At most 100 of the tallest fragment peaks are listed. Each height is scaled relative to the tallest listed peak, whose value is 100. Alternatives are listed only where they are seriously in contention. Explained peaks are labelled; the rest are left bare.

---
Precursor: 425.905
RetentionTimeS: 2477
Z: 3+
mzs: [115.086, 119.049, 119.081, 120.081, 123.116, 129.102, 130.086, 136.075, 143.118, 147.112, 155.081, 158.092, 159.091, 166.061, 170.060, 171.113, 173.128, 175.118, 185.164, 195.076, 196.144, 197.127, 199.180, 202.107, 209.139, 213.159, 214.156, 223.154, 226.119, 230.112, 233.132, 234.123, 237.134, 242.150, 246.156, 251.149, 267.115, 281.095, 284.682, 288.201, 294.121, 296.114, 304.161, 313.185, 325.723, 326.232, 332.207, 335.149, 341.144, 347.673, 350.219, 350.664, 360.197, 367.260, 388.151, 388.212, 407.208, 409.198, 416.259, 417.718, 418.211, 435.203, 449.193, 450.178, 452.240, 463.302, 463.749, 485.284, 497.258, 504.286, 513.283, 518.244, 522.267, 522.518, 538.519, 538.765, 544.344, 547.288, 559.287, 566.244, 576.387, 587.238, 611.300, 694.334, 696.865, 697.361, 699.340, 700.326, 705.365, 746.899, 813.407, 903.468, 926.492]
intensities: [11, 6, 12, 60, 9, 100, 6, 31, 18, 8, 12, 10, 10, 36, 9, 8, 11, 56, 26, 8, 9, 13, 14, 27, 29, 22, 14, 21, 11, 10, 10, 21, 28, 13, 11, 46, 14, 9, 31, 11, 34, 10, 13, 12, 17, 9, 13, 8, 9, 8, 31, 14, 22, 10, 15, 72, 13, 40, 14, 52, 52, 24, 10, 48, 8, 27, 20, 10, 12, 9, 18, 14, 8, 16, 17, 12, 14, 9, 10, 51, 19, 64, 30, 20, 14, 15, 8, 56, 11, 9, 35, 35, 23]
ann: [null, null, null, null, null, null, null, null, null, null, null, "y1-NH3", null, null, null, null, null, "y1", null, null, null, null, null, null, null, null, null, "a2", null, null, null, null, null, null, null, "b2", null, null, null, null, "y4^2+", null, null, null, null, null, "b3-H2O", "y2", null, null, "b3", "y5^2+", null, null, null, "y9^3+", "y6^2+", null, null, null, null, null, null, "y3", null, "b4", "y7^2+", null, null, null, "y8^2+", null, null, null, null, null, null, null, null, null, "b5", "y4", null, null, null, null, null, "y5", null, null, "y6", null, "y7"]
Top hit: IHVLILHN(deam)C(cam)R (confidence 98%)
Theoretical neutral mass: 1274.6918 Da | Intensity explained: 32% | Backbone bonds with an ion: 9 of 9 | Precursor neutral mass: 1274.693 Da | Residues the ladder does not order: none

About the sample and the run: The sample comes from Mus musculus. Recorded for this sample: material: tibialis anterior muscle (pooled); extract: diGly (K-ε-GG) ubiquitin remnant peptide enrichment. The digestion used trypsin. The spectra come from Orbitrap Fusion Lumos, and fragmentation was by HCD.